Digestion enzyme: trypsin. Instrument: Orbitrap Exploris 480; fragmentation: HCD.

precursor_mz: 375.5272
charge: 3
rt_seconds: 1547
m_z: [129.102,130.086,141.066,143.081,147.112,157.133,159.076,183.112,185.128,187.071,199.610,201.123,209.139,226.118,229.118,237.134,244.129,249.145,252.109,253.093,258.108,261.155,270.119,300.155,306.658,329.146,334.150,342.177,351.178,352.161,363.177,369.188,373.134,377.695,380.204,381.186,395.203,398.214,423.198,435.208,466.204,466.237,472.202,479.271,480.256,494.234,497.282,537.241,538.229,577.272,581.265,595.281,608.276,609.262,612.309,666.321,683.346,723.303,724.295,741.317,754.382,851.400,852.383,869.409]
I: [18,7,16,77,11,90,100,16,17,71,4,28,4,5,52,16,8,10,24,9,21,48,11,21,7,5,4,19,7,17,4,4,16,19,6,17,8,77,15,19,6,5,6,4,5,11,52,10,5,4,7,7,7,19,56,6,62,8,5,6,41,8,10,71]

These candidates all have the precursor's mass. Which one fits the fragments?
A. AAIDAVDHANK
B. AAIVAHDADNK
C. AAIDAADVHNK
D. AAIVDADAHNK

Candidate C.

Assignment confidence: 0.99
Assignments: y(1)-H2O at 129.102 | y(1)-NH3 at 130.086 | b(2) at 143.081 | y(1) at 147.112 | int. AI-CO at 157.133 | int. DA-CO at 159.076 | int. AI at 185.128 | int. DA at 187.071 | y(3)++ at 199.610 | int. ID-CO at 201.123 | int. VH-CO at 209.139 | int. ID at 229.118 | int. VH at 237.134 | y(2)-NH3 at 244.129 | y(4)++ at 249.145 | int. HN at 252.109 | int. DAA at 258.108 | y(2) at 261.155 | int. AID at 300.155 | y(5)++ at 306.658 | y(6)++ at 342.177 | int. VHN at 351.178 | int. DVH at 352.161 | int. DAAD at 373.134 | y(7)++ at 377.695 | y(3)-H2O at 380.204 | y(3)-NH3 at 381.186 | y(3) at 398.214 | int. ADVH at 423.198 | y(8)++ at 435.208 | int. DVHN at 466.204 | y(4)-H2O at 479.271 | y(4)-NH3 at 480.256 | y(4) at 497.282 | y(5)-NH3 at 595.281 | y(5) at 612.309 | y(6)-NH3 at 666.321 | y(6) at 683.346 | y(7) at 754.382 | y(8)-H2O at 851.400 | y(8)-NH3 at 852.383 | y(8) at 869.409